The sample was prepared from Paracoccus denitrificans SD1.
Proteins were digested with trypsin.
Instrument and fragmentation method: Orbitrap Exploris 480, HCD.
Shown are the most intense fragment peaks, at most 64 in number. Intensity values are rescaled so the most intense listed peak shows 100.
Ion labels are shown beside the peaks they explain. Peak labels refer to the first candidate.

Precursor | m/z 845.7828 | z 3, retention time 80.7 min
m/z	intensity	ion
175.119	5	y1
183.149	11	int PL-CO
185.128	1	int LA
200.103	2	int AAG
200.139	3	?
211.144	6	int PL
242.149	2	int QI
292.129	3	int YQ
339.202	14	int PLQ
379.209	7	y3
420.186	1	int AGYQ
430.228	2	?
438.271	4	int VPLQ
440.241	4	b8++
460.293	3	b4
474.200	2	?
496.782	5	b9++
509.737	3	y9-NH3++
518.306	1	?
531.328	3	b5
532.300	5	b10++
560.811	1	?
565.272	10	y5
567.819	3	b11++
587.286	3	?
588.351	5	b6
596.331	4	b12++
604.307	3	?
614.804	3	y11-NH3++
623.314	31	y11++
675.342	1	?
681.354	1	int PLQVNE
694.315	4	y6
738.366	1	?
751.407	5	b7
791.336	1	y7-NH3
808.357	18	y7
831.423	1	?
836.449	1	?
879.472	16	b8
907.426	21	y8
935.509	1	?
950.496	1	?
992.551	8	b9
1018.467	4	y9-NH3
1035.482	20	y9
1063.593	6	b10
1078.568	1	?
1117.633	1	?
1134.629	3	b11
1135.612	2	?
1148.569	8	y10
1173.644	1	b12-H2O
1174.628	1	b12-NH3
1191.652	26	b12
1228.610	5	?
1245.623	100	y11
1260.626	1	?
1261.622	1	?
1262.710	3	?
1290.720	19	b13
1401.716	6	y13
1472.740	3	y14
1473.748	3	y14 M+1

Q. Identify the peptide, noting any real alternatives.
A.
1. KFLAAGYQIAAGVPLQVNEGEGFR	0.99

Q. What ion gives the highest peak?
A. The peak at m/z 1245.623 is y11: the last 11 residues (PLQVNEGEGFR), charge 1+.

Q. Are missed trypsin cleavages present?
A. 1, on the C-terminal side of K1.

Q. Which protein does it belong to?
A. Aminotransferase, class V (Pden_1395, A1B1V2), residues 322 to 345.

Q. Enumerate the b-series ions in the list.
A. b4, b5, b6, b7, b8, b9, b10, b11, b12 and b13.